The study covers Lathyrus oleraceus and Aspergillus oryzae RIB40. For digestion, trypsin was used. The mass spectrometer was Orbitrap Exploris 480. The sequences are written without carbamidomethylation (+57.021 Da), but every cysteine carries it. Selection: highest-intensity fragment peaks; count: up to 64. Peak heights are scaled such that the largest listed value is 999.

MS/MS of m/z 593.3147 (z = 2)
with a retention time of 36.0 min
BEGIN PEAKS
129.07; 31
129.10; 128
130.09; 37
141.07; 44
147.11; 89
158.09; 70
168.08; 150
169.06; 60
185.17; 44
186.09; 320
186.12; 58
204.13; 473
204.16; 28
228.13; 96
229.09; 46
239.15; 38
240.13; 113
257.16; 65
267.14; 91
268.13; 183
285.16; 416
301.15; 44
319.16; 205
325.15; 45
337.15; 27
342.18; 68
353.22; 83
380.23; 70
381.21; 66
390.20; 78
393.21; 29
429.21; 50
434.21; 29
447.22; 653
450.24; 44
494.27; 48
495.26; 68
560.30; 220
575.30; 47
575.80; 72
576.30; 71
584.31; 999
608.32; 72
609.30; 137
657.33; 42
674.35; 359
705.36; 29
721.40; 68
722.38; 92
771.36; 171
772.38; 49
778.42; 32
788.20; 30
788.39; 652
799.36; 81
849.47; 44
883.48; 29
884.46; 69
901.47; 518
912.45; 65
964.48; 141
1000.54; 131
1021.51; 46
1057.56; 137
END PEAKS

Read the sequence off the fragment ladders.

Neutral mass 1184.615 Da (precursor m/z 593.3147, 2+).

Reading from the C-terminal end, the y series starts at water plus a proton (19.018):
y1 147.11: +128.09 = K
y2 204.13: +57.02 = G
y3 319.16: +115.03 = D
y4 390.20: +71.04 = A
y5 447.22: +57.02 = G
y6 560.30: +113.08 = L/I
y7 674.35: +114.05 = N
y8 788.39: +114.04 = N
y9 901.47: +113.08 = L/I
y10 1000.54: +99.07 = V
y11 1057.56: +57.02 = G
MH+ minus the last y ion: 128.06 = Q

b series from the N-terminal end, starting value H+ (1.007):
b2 186.09: +185.08 = a gap that could be A + N, or G + Q
b3 285.16: +99.07 = V

With a calculated mass of 1184.615 Da, QGVLNNIGADGK is the matched peptide. The ladders do not distinguish L from I.

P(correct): 99%
Assignments: p-H2O++ (584.31), y5 (447.22), y8 (788.39), y9 (901.47), y2 (204.13), b3 (285.16), y7 (674.35), b2 (186.09), y6 (560.30), y3 (319.16), b3-NH3 (268.13), y8-NH3 (771.36), b2-H2O (168.08), b10-H2O (964.48), y11 (1057.56), b6-NH3 (609.30), y10 (1000.54), y1-H2O (129.10), LN internal (228.13), b7-NH3 (722.38), b3-H2O (267.14), y1 (147.11), y4 (390.20), b6-H2O (608.32), a2 (158.09), b4-H2O (380.23), y9-NH3 (884.46), b7-H2O (721.40), LNN internal (342.18), b5-NH3 (495.26), b4-NH3 (381.21), a3 (257.16), b2-NH3 (169.06), y2-H2O (186.12), y5-H2O (429.21), b5-H2O (494.27), b11-H2O (1021.51), NN internal (229.09), y3-H2O (301.15), y1-NH3 (130.09), b8-H2O (778.42), GA internal (129.07)